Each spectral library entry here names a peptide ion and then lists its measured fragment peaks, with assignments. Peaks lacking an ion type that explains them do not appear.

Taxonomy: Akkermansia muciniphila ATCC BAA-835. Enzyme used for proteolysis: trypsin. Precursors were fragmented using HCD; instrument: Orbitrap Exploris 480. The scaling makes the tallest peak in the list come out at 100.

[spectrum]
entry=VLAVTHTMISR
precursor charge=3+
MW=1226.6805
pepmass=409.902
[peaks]
110.071   26 = imm H
143.118   49 = AV-CO internal
158.093   5 = y1-NH3
171.113   24 = AV internal
173.129   5 = VT-CO internal
175.119   19 = y1
185.165   88 = a2
201.124   7 = VT internal
211.119   8 = TH-CO internal
213.160   23 = b2
239.113   25 = TH internal
245.124   5 = y2-NH3
262.151   8 = y2
284.197   7 = b3
363.689   33 = y6-H2O^2+
372.694   52 = y6^2+
375.234   9 = y3
414.213   41 = y7-H2O^2+
423.218   57 = y7^2+
463.748   8 = y8-H2O^2+
472.752   24 = y8^2+
499.266   29 = y9-H2O^2+
506.276   32 = y4
508.271   72 = y9^2+
555.808   7 = y10-H2O^2+
564.813   22 = y10^2+
607.322   100 = y5
726.375   6 = y6-H2O
744.381   46 = y6
827.419   10 = y7-H2O
845.430   64 = y7
944.496   9 = y8
Probability: 0.99

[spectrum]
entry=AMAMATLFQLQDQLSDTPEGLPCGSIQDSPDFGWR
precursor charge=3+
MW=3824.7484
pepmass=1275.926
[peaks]
175.119   13 = y1
199.108   6 = TP internal
203.085   8 = b2
227.102   13 = PE internal
242.152   6 = QL internal
258.091   6 = PCG internal
274.121   15 = b3
284.124   39 = PEG internal
345.121   9 = PCGS internal
397.209   16 = PEGL internal
418.220   24 = y3
458.207   6 = PCGSI internal
476.202   6 = b5
565.288   33 = y4
577.247   9 = b6
586.269   7 = PCGSIQ internal
672.321   24 = b7-H2O
690.331   13 = b7
777.368   44 = y6
782.845   75 = y14^2+
783.347   84 = y14^2+ isotope
819.383   11 = b8-H2O
837.405   11 = b8
864.399   51 = y7
947.454   6 = b9-H2O
979.426   28 = y8
980.946   29 = y18^2+
981.448   43 = y18^2+ isotope
1078.545   14 = b10
1107.485   35 = y9
1206.599   6 = b11
1220.577   12 = y10
1307.604   6 = y11
1364.616   11 = y12
1564.687   100 = y14
1734.806   7 = y16
Probability: 0.99

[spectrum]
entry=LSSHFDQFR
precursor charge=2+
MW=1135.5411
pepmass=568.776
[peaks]
110.071   45 = imm H
120.081   15 = imm F
158.092   4 = y1-NH3
173.128   11 = a2
175.119   20 = y1
197.103   6 = SH-CO internal
201.123   6 = b2
225.098   16 = SH internal
285.134   5 = HF internal
312.128   5 = SSH internal
322.186   5 = y2
407.201   4 = b4-H2O
425.204   69 = y6^2+
450.246   26 = y3
459.714   11 = y7-H2O^2+
468.719   35 = y7^2+
503.227   7 = y8-H2O^2+
512.236   45 = y8^2+
559.768   39 = p-H2O^2+
565.273   33 = y4
669.300   11 = b6-H2O
687.309   5 = b6
712.341   100 = y5
849.399   22 = y6
936.433   25 = y7
1023.465   17 = y8
Probability: 0.99

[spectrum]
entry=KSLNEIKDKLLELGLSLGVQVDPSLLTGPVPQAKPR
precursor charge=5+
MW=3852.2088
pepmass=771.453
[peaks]
101.071   12 = imm Q
129.102   19 = GV-CO internal
157.097   6 = GV internal
228.135   8 = LN internal
272.172   8 = y2
285.156   7 = GVQ internal
298.177   7 = PSL internal
343.159   7 = QVD internal
348.711   14 = y6^2+
475.283   10 = y9^2+
487.624   17 = y14^3+
525.806   18 = y10^2+
572.304   5 = b5
582.349   18 = y11^2+
585.349   5 = b10^2+
638.891   6 = y12^2+
651.385   5 = b18^3+
682.404   9 = y13^2+
685.391   8 = b6
696.414   30 = y6
727.099   7 = b20^3+
730.932   100 = y14^2+
762.951   10 = b13^2+
788.447   58 = y15^2+
791.462   10 = b14^2+
837.981   46 = y16^2+
848.006   19 = b15^2+
882.519   17 = b16-H2O^2+
891.523   30 = b16^2+
893.013   8 = y17-H2O^2+
902.012   40 = y17^2+
939.059   5 = b17-H2O^2+
948.066   14 = b17^2+
949.561   27 = y9
951.549   11 = y18^2+
967.570   6 = b18-H2O^2+
968.064   8 = b18-NH3^2+
971.540   5 = y19-NH3^2+
976.576   71 = b18^2+
980.054   23 = y19^2+
1026.112   30 = b19^2+
1027.589   6 = y20-H2O^2+
1050.606   25 = y10
1090.145   20 = b20^2+
1163.683   11 = y11
1197.191   8 = b22^2+
Probability: 0.99